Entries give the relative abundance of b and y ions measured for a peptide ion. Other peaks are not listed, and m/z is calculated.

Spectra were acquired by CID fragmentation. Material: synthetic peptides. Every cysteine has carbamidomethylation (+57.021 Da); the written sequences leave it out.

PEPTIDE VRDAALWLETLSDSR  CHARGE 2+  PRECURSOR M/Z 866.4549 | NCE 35
1470.759[100](b13) 262.151[33](y2) 1054.568[21](b9) 678.342[19](y6) 1106.548[14](y9) 1361.706[14](y12) 920.468[11](y8) 371.204[10](b3)
1476.733[10](y13) 812.441[9](b7) 1219.632[8](y10) 807.384[7](y7) 925.525[7](b8) 626.362[6](b6) 1268.700[5](b11) 1290.669[5](y11)
1155.616[4](b10) 513.278[3](b5) 1557.791[3](b14) 256.177[2](b2) 442.241[2](b4) 577.294[2](y5) 735.883[2](b13++) 779.399[2](b14++)
816.921[2](y14++) 1355.732[2](b12) 464.210[1](y4) 578.311[1](b10++) 610.320[1](y10++) 681.357[1](y12++) 738.870[1](y13++)

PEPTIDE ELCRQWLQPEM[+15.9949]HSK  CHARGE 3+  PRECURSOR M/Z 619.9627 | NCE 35
744.334[100](y6) 557.777[38](b8++) 372.671[27](y6++) 493.747[18](b7++) 808.377[18](y12++) 856.388[15](b13++) 872.393[15](y7) 873.404[14](b6)
986.488[9](b7) 1114.546[9](b8) 559.266[7](b4) 728.362[6](y11++) 586.282[5](y9++) 436.700[4](y7++) 437.205[4](b6++) 518.239[4](y4)
812.872[4](b12++) 985.477[4](y8) 371.204[3](y3) 687.324[3](b5) 243.134[2](b2) 647.282[2](y5) 234.145[1](y2)

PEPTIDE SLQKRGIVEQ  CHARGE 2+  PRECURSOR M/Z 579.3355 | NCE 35
882.552[100](b8) 506.301[84](b9++) 783.484[61](b7) 1011.595[56](b9) 479.277[45](y8++) 829.489[31](y7) 701.394[29](y6) 957.548[18](y8)
613.378[17](b5) 441.780[16](b8++) 201.123[13](b2) 375.187[11](y3) 535.819[11](y9++) 276.119[10](y2) 457.277[10](b4) 488.271[10](y4)
670.399[7](b6) 392.245[6](b7++) 329.182[4](b3) 545.293[4](y5) 415.248[3](y7++)

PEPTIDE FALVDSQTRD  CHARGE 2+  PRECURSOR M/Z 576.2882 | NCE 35
721.311[100](y6) 820.380[53](y7) 509.769[37](b9++) 933.464[33](y8) 332.197[29](b3) 467.235[25](y8++) 606.284[22](y5) 219.113[19](b2)
431.265[19](b4) 519.252[15](y4) 546.292[14](b5) 391.194[13](y3) 502.754[7](y9++) 761.383[6](b7) 290.146[5](y2) 633.324[3](b6)
862.430[3](b8) 1004.501[2](y9)

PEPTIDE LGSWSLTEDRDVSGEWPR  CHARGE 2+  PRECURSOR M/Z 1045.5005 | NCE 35
830.416[100](y7) 1260.585[98](b11) 1632.750[67](b15) 945.442[48](y8) 1101.544[48](y9) 458.251[38](y3) 551.275[38](y9++) 989.457[19](b9)
1216.571[19](y10) 644.340[17](b6) 731.347[17](y6) 916.932[17](y15++) 1818.829[16](b16) 780.376[14](y13++) 960.448[14](y16++) 988.958[14](y17++)
1145.559[14](b10) 823.892[9](y14++) 587.294[7](y4) 608.789[7](y10++) 958.445[7](b17++) 1359.654[7](b12) 752.357[5](b14++) 874.430[5](b8)
909.918[5](b16++) 1503.707[5](b14) 444.224[3](b4) 573.283[3](b10++) 673.310[3](y11++) 723.834[3](y12++) 816.879[3](b15++) 745.388[2](b7)
1446.686[2](b13) 1915.882[2](b17)

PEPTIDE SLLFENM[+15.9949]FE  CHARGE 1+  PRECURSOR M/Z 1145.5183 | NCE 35
832.318[100](y6) 945.402[94](y7) 998.465[93](b8) 851.397[83](b7) 556.207[45](y4) 685.250[40](y5) 704.361[14](b6) 590.318[12](b5)
442.164[7](y3) 461.276[3](b4)

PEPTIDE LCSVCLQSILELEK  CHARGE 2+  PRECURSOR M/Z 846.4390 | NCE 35
1232.656[100](y10) 1418.756[75](y12) 831.482[65](y7) 1072.625[55](y9) 959.541[53](y8) 631.366[37](y5) 1331.724[26](y11) 518.282[25](y4)
389.239[20](y3) 789.897[20](y13++) 744.450[18](y6) 733.337[16](b6) 1061.512[13](b9) 1303.638[13](b11) 274.122[11](b2) 861.396[9](b7)
361.154[8](b3) 460.222[8](b4) 1174.596[7](b10) 1416.723[7](b12) 1545.765[7](b13) 620.253[5](b5) 948.428[4](b8) 276.155[3](y2)
616.831[3](y10++) 666.366[2](y11++) 709.882[2](y12++)

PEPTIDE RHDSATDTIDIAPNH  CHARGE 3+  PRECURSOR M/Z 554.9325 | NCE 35
666.321[100](y6) 613.294[59](b11++) 648.813[52](b12++) 499.239[50](b9++) 442.696[45](b8++) 367.172[44](y3) 438.210[36](y4) 496.226[20](b4)
498.243[18](y9++) 392.173[15](b7++) 548.767[13](y10++) 884.386[13](b8) 668.311[12](b6) 754.360[12](b14++) 567.263[10](b5) 753.845[10](y14++)
390.206[9](y7++) 779.405[9](y7) 440.730[7](y8++) 783.338[7](b7) 409.194[6](b3) 697.339[4](b13++) 270.120[3](y2) 334.659[3](b6++)
276.150[2](y5++) 294.167[2](b2) 880.452[2](y8) 997.470[2](b9) 1112.497[2](b10) 156.077[1](y1) 184.090[1](y3++) 584.286[1](y11++)

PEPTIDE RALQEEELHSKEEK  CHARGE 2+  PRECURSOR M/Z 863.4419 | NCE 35
790.389[100](b13++) 1106.559[47](b9) 969.500[35](b8) 725.868[27](b12++) 1321.686[24](b11) 661.347[23](b11++) 856.416[21](b7) 620.325[20](y5)
727.373[19](b6) 757.384[14](y6) 1193.591[14](b10) 597.299[12](b10++) 598.331[10](b5) 553.783[9](b9++) 405.198[7](y3) 999.511[7](y8)
533.293[6](y4) 1128.553[6](y9) 1450.729[5](b12) 870.468[4](y7) 469.288[2](b4) 629.302[2](y10++) 276.155[1](y2) 785.391[1](y13++)
1257.596[1](y10)

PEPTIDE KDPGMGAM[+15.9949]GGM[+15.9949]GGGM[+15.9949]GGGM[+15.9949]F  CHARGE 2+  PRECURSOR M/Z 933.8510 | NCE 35
851.312[100](b19++) 804.338[44](b8) 802.286[42](y9) 918.381[28](b10) 1623.573[28](y18) 1065.416[25](b11) 1063.364[22](y12) 1338.458[22](y15)
657.302[19](b7) 745.264[19](y8) 1383.516[19](b15) 484.186[17](y5) 688.243[14](y7) 341.182[11](b3) 529.244[11](b5) 861.359[11](b9)
631.221[8](y6) 692.262[8](b15++) 720.772[8](b16++) 749.283[8](b17++) 1122.438[8](b12) 1179.459[8](b13) 313.122[6](y2) 561.722[6](b12++)
777.794[6](b18++) 1210.400[6](y13) 1236.481[6](b14) 1440.537[6](b16) 1469.499[6](y16) 1554.580[6](b18) 1738.600[6](y19) 533.212[3](b11++)
590.233[3](b13++) 1281.437[3](y14) 1497.559[3](b17)

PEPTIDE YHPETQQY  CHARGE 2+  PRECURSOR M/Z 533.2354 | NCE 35
442.698[100](b7++) 884.390[86](b7) 756.331[61](b6) 301.130[36](b2) 182.081[32](y1) 310.140[25](y2) 765.341[25](y6) 378.669[19](b6++)
628.273[14](b5) 451.704[9](y7++) 438.198[5](y3) 527.225[2](b4) 398.182[1](b3)